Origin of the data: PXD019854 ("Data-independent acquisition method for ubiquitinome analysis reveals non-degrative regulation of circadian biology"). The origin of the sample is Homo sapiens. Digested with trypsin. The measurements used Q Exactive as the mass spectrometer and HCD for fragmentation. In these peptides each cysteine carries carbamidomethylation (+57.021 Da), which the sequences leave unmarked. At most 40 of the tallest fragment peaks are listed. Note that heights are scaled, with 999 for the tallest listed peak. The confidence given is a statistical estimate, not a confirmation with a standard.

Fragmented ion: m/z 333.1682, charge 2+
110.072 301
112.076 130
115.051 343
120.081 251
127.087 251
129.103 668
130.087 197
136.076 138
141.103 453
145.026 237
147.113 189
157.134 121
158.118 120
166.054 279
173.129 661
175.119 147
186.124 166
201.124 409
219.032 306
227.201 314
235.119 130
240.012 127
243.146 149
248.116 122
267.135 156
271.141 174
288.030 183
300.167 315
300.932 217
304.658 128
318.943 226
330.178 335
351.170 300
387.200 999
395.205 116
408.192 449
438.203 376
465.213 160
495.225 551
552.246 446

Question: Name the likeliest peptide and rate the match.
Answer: GIGSGM[+15.9949]K [0.99]

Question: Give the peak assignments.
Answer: {"129.103": "y1-H2O", "130.087": "y1-NH3", "147.113": "y1", "248.116": "y5++", "304.658": "y6++", "351.170": "y3", "438.203": "y4", "495.225": "y5"}

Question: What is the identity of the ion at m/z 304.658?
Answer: At m/z 304.658: y6++, corresponding to the last 6 residues (IGSGMK), charge 2+.